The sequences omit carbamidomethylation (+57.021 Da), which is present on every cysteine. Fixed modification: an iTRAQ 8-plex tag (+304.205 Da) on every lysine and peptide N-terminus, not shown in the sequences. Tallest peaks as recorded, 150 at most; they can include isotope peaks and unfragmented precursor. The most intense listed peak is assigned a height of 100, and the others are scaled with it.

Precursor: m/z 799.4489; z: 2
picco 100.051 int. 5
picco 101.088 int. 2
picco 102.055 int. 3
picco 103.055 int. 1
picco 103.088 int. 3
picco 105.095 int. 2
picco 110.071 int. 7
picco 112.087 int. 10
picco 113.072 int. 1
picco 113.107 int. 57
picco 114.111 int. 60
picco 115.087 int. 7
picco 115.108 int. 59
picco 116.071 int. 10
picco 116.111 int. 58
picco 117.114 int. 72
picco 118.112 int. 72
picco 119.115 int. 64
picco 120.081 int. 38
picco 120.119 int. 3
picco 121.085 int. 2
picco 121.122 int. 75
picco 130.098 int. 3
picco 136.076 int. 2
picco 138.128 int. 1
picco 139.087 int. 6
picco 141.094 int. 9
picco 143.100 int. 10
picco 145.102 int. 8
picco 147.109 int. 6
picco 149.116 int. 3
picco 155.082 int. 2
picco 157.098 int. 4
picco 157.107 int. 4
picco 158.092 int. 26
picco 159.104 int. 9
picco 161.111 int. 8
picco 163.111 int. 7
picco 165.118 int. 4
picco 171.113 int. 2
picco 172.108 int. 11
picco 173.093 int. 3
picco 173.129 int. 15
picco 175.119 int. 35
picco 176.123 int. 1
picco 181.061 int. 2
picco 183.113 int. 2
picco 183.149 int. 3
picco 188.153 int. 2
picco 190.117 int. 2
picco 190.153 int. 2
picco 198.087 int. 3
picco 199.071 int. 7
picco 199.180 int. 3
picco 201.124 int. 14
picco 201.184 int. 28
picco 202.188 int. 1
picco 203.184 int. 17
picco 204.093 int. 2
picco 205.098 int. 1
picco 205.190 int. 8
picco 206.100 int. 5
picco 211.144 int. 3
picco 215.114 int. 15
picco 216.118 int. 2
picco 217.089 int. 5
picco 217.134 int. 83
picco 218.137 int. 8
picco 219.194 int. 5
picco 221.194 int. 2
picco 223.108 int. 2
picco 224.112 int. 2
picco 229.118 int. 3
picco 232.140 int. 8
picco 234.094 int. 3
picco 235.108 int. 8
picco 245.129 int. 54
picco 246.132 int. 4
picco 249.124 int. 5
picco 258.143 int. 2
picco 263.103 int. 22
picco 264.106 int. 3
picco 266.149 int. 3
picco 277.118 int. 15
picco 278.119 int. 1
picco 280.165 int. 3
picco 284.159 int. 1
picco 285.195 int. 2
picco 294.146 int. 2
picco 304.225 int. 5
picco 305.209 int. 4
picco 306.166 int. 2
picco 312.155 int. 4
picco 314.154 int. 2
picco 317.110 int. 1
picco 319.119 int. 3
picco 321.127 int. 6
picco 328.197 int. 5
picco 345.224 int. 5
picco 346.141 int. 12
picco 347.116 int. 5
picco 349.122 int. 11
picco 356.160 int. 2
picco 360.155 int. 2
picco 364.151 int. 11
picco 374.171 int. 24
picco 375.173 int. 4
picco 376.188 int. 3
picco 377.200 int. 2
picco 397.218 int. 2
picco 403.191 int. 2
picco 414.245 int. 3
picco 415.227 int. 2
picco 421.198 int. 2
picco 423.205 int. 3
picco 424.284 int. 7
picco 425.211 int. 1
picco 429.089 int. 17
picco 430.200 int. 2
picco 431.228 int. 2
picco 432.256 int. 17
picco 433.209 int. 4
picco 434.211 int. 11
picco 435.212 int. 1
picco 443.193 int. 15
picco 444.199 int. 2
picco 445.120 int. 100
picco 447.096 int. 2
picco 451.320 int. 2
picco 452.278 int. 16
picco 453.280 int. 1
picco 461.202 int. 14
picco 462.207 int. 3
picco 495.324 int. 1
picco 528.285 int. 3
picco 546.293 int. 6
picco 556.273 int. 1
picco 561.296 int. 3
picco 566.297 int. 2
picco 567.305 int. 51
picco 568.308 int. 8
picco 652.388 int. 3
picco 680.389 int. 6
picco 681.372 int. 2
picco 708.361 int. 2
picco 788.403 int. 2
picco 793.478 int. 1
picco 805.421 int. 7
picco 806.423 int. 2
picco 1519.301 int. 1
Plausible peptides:
- FDLIPFESLGR (0.99)
Monoisotopic mass: 1596.8818 Da
Intensity explained: 53%
Cleavages seen: 10 of 10
Protein: WWC family member 3 (Wwc3, M0R8P6)
Residues the ladder does not order: none
Peak labels: 102.06: immonium E; 112.09: immonium R-NH3; 113.11: reporter; 114.11: reporter; 115.11: reporter; 116.11: reporter; 117.11: reporter; 118.11: reporter; 119.12: reporter; 120.12: reporter; 121.12: reporter; 157.11: y1-H2O; 158.09: y1-NH3; 175.12: y1; 176.12: y1 isotope; 215.11: y2-NH3; 216.12: y2-NH3 isotope; 232.14: y2; 258.14: SLG internal; 305.21: cleaved tag; 328.20: y3-NH3; 345.22: y3; 346.14: FES-H2O internal; 356.16: PFE-H2O internal; 364.15: FES internal; 374.17: PFE internal; 375.17: PFE internal isotope; 414.25: y4-H2O; 415.23: y4-NH3; 424.28: a1; 432.26: y4; 452.28: b1; 453.28: b1 isotope; 461.20: PFES internal; 462.21: PFES internal isotope; 561.30: y5; 567.31: b2; 568.31: b2 isotope; 652.39: a3; 680.39: b3; 708.36: y6; 788.40: y7-NH3; 793.48: b4; 805.42: y7; 806.42: y7 isotope

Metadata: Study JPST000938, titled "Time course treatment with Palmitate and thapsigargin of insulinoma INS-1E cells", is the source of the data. This one is from Rattus rattus. Experimental condition: material: INS-1E insulinoma cells; strain: INS-1E. The protein sample was treated with trypsin for digestion. Instrument: LTQ Orbitrap Velos (fragmentation by HCD).